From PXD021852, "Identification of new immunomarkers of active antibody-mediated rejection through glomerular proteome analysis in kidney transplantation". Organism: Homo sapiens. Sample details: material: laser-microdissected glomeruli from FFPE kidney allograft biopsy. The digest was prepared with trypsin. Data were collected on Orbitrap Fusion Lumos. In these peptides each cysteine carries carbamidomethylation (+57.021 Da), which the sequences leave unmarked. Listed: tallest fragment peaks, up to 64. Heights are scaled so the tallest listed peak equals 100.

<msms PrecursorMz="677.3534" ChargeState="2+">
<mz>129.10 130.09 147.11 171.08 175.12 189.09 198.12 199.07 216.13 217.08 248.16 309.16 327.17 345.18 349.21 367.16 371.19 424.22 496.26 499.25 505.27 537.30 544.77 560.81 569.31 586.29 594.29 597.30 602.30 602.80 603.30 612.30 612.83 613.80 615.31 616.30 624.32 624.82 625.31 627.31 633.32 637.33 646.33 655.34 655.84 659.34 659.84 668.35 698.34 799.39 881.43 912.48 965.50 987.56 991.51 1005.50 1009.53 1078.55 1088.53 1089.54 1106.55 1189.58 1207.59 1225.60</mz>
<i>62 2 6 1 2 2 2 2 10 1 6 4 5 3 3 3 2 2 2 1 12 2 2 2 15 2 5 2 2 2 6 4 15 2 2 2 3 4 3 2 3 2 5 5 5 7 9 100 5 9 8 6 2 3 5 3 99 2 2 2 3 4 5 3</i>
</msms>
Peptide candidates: no confident match
Precursor neutral mass: 1352.692 Da